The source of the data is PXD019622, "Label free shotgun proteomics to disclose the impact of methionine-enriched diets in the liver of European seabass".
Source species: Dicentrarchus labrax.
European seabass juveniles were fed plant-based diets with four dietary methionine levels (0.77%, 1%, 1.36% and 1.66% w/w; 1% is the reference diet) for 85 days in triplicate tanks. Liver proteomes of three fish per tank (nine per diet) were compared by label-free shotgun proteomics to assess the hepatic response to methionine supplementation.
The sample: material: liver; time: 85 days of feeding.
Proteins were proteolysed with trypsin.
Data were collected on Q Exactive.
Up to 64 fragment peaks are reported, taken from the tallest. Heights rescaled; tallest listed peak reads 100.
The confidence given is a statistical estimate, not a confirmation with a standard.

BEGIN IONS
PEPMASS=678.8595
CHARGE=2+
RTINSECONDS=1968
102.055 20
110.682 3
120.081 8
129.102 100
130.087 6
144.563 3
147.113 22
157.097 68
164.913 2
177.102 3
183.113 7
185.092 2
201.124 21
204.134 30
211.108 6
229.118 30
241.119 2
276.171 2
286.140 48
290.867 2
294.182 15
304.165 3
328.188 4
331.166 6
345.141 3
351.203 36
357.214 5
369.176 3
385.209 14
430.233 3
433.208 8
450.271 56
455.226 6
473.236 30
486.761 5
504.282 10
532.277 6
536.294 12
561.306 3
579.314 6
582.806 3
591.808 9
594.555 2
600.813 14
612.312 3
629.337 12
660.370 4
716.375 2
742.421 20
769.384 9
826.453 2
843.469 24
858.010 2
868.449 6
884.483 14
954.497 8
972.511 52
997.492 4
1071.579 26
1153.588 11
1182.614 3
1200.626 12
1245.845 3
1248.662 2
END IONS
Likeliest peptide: GVEVETLRPGDGK (confident, 99%)
PTMs: none | Precursor error: -0.0 ppm | Matched intensity: 73% | Cleavages seen: 9 of 12 | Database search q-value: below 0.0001 | Source protein: peptidylprolyl isomerase (LOC127365409, A0A8P4G2E0) | Residues: 2-14 | Protein's organism: Dicentrarchus labrax | Order not fixed by the main ion series: G1-V2, P9-D11
Fragment annotation:
mz,ion
102.055,E immonium
129.102,a2
130.087,y1-NH3
147.113,y1
157.097,b2
201.124,int. VE-CO
204.134,y2
211.108,int. VE-H2O
229.118,int. VE
286.140,b3
328.188,int. VEV
357.214,a4
385.209,b4
455.226,y5-H2O
473.236,y5
486.761,y9 2+
536.294,y10 2+
591.808,y11-H2O 2+
600.813,y11 2+
612.312,y6-NH3
629.337,y6
742.421,y7
843.469,y8
884.483,b8
954.497,y9-H2O
972.511,y9
1071.579,y10
1153.588,b11
1182.614,y11-H2O
1200.626,y11